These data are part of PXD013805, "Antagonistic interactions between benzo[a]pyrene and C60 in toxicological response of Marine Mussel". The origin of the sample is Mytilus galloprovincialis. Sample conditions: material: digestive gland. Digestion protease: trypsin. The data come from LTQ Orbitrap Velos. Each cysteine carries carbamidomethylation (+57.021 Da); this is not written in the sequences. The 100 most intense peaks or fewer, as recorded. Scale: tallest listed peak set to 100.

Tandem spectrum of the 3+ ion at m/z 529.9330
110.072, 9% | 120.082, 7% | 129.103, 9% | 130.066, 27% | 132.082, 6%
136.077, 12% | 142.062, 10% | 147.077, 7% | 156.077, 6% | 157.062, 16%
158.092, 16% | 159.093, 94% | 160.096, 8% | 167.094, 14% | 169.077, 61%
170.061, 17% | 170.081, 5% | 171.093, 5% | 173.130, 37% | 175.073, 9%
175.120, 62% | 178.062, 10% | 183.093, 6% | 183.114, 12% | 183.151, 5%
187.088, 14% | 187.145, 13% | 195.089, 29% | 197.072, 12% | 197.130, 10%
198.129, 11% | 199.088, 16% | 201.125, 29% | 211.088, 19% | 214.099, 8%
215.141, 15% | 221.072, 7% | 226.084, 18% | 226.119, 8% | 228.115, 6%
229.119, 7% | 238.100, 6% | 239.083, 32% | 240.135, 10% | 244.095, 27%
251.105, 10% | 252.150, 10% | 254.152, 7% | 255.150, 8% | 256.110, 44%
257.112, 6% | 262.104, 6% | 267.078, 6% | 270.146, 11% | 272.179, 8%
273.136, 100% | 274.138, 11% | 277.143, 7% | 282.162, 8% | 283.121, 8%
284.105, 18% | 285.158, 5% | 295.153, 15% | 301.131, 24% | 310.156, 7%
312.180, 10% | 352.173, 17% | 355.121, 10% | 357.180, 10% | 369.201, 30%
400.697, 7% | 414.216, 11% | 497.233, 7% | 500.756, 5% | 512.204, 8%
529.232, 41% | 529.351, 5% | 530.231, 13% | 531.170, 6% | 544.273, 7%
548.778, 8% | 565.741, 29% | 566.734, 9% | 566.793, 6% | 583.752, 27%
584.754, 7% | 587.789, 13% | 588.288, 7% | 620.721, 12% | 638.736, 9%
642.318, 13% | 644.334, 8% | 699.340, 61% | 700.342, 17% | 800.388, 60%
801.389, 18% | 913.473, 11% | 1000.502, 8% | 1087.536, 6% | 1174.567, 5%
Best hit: NWLSSSLTGLCGHR
Confidence in the match: 99%
Mods: only the fixed ones | Theoretical neutral mass: 1586.7624 Da | Precursor mass error: +9.3 ppm | Bond coverage: 11 of 13 | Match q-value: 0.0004 | Protein: Protein disulfide-isomerase (MGAL_10B041861, A0A8B6G1S8) | Precursor neutral mass: 1586.777 Da | Order not fixed by the main ion series: N1-W2, L10-C11
Annotated peaks:
- 273.136: a2
- 159.093: imm. W
- 175.120: y1
- 699.340: y6
- 800.388: y7
- 173.130: internal LS-CO
- 369.201: y3
- 201.125: internal LS
- 195.089: internal GH
- 244.095: internal SSS-H2O
- 301.131: b2
- 801.389: y7 iso1
- 284.105: b2-NH3
- 700.342: y6 iso1
- 352.173: y3-NH3
- 158.092: y1-NH3
- 157.062: internal SS-H2O
- 215.141: internal LT
- 295.153: y2-NH3
- 167.094: internal GH-CO
- 642.318: y5
- 187.145: internal LT-CO
- 587.789: y11 2+
- 183.114: internal LS-H2O
- 414.216: b3
- 913.473: y8
- 274.138: a2 iso1
- 197.130: internal LT-H2O
- 312.180: y2
- 355.121: internal CGH
- 175.073: internal SS
- 110.072: imm. H
- 644.334: y12 2+
- 512.204: y4-NH3
- 160.096: imm. W iso1
- 1000.502: y9
- 283.121: b2-H2O
- 400.697: y7 2+
- 588.288: y11 2+ iso1
- 147.077: internal SS-CO
- 544.273: y10 2+
- 1087.536: y10
- 262.104: internal SSS
- 500.756: y9 2+
- 1174.567: y11